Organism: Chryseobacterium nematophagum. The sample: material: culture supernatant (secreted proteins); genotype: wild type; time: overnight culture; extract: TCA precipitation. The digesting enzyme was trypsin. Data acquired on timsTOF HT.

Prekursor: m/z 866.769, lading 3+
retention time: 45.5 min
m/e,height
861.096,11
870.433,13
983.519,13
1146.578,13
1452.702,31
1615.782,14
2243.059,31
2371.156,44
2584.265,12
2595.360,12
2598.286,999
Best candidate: NLKNDAVDIYPSQ[Deamidated]VKDMMTISSK
Confidence: low, 50%
Precursor neutral mass: 2597.285 Da
Identified fragments: 1452.702 [y13]; 1615.782 [y14]; 2243.059 [y20]; 2371.156 [y21]; 870.433 [b8]; 983.519 [b9]; 1146.578 [b10]; 861.096 [precursor-NH3+++]; 2598.286 [precursor]